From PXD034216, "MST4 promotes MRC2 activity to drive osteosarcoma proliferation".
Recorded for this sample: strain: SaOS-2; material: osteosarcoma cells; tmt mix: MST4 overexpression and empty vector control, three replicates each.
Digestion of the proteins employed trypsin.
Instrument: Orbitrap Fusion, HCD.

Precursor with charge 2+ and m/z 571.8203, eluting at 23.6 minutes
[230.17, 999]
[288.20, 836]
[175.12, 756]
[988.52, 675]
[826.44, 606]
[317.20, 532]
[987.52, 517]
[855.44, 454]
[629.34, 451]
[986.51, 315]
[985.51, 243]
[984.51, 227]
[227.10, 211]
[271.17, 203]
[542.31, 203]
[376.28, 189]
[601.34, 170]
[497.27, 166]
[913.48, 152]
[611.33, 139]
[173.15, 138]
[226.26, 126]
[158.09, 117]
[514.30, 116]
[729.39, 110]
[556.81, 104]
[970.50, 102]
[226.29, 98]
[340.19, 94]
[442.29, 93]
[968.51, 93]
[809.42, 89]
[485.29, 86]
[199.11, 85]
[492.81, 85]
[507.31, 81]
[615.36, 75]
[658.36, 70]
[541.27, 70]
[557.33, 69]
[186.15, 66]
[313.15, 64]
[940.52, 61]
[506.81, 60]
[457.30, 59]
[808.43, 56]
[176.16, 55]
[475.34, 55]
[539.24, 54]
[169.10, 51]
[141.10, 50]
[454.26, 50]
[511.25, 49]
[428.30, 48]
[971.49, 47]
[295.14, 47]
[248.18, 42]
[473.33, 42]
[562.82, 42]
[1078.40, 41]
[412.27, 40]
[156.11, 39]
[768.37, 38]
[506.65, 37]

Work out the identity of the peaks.
- y1 +R, 175.12
- y2 +L, 288.20
- y4 +PE, 514.30
- y7 +AGS, 729.39
- y8 +P, 826.44
- b1 +(tmt)-S, 317.20
- b3 +PA, 485.29
- b4 +G, 542.31
- b5 +S, 629.34
- b7 +PE, 855.44
- b8 +L, 968.51
- y1-NH3, 158.09
- y2-NH3, 271.17
- y4-NH3, 497.27
- y8-H2O, 808.43
- y8-NH3, 809.42
- b5-H2O, 611.33
- a3, 457.30
- a5, 601.34
- a8, 940.52
- precursor-H2O^2, 562.82
- internal PA-CO, 141.10
- internal PA, 169.10
- internal PE-CO, 199.11
- internal PE, 227.10
- internal PAGS, 313.15
- internal PEL, 340.19
- internal PAGSPE, 539.24
- whole tag, 230.17

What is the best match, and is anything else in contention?
(tmt)-SPAGSPELR 99%